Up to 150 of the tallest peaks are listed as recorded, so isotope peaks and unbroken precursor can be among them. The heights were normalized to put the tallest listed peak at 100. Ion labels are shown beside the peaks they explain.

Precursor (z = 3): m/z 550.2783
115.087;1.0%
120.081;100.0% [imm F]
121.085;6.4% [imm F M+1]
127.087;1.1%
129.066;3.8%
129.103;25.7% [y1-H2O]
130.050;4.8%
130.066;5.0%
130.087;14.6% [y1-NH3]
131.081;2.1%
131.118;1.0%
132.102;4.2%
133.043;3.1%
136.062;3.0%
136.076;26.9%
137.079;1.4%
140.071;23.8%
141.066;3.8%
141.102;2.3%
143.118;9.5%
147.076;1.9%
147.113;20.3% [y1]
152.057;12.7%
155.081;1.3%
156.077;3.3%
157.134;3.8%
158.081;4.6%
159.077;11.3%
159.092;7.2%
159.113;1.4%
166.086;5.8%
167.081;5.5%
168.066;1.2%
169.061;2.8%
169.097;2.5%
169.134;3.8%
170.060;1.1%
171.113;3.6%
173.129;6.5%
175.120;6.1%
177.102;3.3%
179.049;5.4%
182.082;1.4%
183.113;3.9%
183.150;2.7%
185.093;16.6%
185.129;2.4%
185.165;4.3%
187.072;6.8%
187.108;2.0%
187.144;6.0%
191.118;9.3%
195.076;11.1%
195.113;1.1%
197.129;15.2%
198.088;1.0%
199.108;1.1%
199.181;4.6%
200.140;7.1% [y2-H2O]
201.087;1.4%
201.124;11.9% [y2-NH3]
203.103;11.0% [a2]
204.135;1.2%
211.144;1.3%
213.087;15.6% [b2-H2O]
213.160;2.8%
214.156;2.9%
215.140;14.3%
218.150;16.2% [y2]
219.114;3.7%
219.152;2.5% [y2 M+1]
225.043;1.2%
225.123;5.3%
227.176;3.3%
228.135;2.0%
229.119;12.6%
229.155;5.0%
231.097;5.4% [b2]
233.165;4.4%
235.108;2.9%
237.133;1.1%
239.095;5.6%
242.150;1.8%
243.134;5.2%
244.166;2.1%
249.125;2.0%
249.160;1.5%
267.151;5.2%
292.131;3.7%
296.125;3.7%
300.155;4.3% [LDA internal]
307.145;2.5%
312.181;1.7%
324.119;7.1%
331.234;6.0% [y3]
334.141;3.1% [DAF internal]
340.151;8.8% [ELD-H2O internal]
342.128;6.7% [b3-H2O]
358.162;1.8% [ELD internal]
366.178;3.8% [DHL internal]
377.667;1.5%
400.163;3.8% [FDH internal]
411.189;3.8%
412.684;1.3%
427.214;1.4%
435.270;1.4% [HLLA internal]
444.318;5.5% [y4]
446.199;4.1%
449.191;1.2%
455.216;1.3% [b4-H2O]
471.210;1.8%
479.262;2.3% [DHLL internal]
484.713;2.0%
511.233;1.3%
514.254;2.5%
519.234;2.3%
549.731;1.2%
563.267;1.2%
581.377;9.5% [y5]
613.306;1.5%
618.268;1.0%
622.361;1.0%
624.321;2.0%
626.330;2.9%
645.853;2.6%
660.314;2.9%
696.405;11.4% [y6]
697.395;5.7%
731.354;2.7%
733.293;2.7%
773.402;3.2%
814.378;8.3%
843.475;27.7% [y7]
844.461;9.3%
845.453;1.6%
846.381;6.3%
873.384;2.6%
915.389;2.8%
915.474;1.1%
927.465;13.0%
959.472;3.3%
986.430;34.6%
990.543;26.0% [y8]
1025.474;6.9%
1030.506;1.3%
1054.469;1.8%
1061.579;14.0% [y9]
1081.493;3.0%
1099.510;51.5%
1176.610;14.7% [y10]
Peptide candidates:
#1 ETELDAFFDHLLAK [0.99]
Modified residues: none; Precursor mass error: -0.8 ppm; Cleavages seen: 11 of 13; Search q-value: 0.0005; Protein: Secretagogin (Scgn, Q91WD9); Protein positions: 34-47; Neutral mass: 1647.813 Da; Residues whose order the peaks leave open: E1-T2, E3-L4

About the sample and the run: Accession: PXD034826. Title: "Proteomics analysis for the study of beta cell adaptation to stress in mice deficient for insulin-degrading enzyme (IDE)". The sample originates from Mus musculus. Sample conditions: strain: NOD; material: pancreatic islets. The peptides come from proteins digested with trypsin. Measurements were performed with timsTOF as the instrument. Processing: isotope clusters collapsed and converted to charge 1; other peaks left as measured.